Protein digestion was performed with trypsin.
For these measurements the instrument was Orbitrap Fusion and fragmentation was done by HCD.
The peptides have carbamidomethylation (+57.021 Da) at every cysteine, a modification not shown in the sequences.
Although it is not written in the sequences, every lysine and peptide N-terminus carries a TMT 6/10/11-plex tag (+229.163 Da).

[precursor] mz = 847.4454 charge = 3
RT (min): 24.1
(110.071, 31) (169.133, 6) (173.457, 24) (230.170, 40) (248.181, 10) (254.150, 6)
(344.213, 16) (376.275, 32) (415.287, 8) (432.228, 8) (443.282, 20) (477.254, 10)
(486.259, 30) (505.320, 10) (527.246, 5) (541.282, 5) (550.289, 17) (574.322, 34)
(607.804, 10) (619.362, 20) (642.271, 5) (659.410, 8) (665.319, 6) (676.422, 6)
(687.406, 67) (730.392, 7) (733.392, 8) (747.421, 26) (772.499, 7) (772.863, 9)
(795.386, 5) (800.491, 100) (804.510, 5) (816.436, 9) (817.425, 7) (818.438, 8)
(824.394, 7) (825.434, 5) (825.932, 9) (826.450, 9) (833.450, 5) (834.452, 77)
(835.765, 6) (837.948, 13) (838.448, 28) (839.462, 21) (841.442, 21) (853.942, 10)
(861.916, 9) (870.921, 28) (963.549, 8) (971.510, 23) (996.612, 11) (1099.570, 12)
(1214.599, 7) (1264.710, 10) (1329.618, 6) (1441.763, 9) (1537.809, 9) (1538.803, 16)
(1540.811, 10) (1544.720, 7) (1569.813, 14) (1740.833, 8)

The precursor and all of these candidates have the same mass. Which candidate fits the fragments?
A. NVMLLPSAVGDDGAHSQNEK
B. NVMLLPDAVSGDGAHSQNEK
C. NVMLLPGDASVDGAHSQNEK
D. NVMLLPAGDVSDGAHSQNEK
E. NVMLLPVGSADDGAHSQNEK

Final answer: E, NVMLLPVGSADDGAHSQNEK.

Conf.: confident
Labelled peaks: 110.071 H immonium | 230.170 intact tag | 254.150 internal PVG | 344.213 b1 | 376.275 y1 | 415.287 a2 | 443.282 b2 | 477.254 y6-H2O++ | 486.259 y6++ | 505.320 y2 | 527.246 internal PVGSAD | 541.282 y8-H2O++ | 550.289 y8++ | 574.322 b3 | 607.804 y9++ | 619.362 y3 | 659.410 a4 | 665.319 y10++ | 687.406 b4 | 730.392 y4-NH3 | 747.421 y4 | 772.499 a5 | 772.863 y13++ | 800.491 b5 | 816.436 y5-H2O | 817.425 y5-NH3 | 834.452 y5 | 841.442 precursor-H2O+++ | 853.942 b15++ | 861.916 y15-H2O++ | 870.921 y15++ | 971.510 y6 | 996.612 b7 | 1099.570 y8 | 1214.599 y9 | 1329.618 y10 | 1441.763 b12 | 1544.720 y13 | 1569.813 b14 | 1740.833 y15